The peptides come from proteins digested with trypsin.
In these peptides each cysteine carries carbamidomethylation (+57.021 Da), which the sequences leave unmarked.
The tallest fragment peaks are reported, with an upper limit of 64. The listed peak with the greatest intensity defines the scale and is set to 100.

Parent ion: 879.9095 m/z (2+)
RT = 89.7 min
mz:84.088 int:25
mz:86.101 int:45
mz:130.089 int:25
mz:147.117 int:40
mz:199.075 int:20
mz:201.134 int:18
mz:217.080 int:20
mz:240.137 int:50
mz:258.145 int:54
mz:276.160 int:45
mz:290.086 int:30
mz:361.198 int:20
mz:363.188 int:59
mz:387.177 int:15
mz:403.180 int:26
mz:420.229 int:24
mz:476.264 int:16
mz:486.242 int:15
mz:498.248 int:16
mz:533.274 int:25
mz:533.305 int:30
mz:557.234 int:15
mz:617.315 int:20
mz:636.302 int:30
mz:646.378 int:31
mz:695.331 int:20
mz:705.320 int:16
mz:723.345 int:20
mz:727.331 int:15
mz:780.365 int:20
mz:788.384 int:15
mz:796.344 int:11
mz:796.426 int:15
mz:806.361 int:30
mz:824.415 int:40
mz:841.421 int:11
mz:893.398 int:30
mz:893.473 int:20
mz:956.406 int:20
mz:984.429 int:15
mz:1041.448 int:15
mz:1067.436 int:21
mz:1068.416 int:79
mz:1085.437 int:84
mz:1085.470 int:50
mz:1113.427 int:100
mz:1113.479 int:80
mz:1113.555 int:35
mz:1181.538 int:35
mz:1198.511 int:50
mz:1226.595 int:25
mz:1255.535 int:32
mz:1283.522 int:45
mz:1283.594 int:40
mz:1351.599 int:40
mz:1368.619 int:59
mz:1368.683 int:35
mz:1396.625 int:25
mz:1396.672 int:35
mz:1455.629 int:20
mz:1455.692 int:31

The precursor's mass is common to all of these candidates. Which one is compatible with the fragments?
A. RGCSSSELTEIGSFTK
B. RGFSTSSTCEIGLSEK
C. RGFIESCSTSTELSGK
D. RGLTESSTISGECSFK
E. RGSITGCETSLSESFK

Result: B, RGFSTSSTCEIGLSEK. Matched b and y ions per candidate: 0 for A, 12 for B, 1 for C, 0 for D and 0 for E.

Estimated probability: 0.99
Peak assignments:
* 258.145 = y2-H2O
* 276.160 = y2
* 361.198 = b3
* 363.188 = y3
* 476.264 = y4
* 557.234 = b10++
* 636.302 = b6
* 646.378 = y6
* 705.320 = b7-H2O
* 723.345 = b7
* 984.429 = b9
* 1085.470 = a10
* 1113.479 = b10
* 1283.594 = b12
* 1396.672 = b13